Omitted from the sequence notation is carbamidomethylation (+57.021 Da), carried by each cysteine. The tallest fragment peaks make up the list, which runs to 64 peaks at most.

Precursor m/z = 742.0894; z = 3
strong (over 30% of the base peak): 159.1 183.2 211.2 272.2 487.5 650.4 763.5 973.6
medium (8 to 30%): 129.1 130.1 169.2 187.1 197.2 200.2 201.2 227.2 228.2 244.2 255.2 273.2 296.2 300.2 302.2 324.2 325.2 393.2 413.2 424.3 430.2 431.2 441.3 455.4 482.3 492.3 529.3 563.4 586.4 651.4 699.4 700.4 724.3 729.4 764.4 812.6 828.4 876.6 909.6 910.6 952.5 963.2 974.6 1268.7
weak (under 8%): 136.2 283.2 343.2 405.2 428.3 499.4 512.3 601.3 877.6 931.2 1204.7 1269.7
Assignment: WIWDQVKPVVPLLSAVM(ox)VK (almost certain, 99%)
Modifications: oxidation on M17 | Precursor error: -1.2 ppm | Cleavages seen: 13 of 18 | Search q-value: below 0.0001 | Precursor neutral mass: 2223.246 Da | Stretches of unproven order: W1-I2, W3-D4, M17-K19
Fragment ions:
- y1-H2O, 129.1
- imm W, 159.1
- y3^2, 197.2
- a2, 272.2
- b2-NH3, 283.2
- b2, 300.2
- y3, 393.2
- y9^2, 487.5
- y4, 492.3
- y14^3, 499.4
- y5, 563.4
- y11^2, 586.4
- b4, 601.3
- y6, 650.4
- y6 iso1, 651.4
- b5, 729.4
- y7, 763.5
- y7 iso1, 764.4
- y15^2, 812.6
- b6, 828.4
- y8, 876.6
- y8 iso1, 877.6
- y17^2, 963.2
- y9, 973.6
- y9 iso1, 974.6
- y12, 1268.7
- y12 iso1, 1269.7

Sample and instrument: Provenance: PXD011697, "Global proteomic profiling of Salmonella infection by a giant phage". Recorded for this sample: organism: Salmonella enterica serovar Typhimurium; material: cells; medium: M9CA medium with glucose. enzyme=trypsin. Acquisition was done on Orbitrap Fusion Lumos. Fragment m/z values are accurate only to about 0.5.